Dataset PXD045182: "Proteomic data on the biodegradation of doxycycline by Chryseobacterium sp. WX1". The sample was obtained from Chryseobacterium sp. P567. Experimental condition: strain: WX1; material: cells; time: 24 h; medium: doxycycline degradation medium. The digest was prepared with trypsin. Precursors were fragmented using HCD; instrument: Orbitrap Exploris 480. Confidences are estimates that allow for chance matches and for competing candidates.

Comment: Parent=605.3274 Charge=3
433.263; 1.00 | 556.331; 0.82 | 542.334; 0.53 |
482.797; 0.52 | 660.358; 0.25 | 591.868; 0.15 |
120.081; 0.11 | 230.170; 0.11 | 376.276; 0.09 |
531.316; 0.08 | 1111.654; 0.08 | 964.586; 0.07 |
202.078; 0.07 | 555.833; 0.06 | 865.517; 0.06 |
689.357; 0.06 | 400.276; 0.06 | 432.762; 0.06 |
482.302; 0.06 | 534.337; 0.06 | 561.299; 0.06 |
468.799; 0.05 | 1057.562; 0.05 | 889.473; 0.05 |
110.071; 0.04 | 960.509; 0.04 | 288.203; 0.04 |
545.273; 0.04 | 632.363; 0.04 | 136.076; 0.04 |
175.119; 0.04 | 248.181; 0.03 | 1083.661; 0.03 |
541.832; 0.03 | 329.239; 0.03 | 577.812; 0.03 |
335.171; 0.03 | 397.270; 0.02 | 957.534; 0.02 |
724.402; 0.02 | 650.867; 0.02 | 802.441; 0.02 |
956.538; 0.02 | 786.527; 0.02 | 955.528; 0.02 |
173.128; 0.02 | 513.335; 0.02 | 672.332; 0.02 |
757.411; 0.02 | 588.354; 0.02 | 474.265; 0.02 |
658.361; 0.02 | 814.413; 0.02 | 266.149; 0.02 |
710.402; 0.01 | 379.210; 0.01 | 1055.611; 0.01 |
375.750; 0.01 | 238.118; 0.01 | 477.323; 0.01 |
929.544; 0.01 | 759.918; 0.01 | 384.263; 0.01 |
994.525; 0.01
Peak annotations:
175.119 y1
288.203 y2
474.265 y4
561.299 y5
689.357 y6
802.441 y7
889.473 y8
960.509 y9
1057.562 y10
577.812 y11++
329.239 b1
400.276 b2
531.316 b3
660.358 b4
757.411 b5
672.332 y6-NH3
994.525 b8-H2O
632.363 a4
230.170 whole tag
Peptide call: [TMT6plex]-VAMEPPASLQSGEIR
Estimated confidence: 99%
Mods: a TMT 6/10/11-plex tag on the N-terminus | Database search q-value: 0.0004 | Precursor neutral mass: 1812.960 Da | Termini: one end was not made by the enzyme | Order not fixed by the main ion series: G12-E13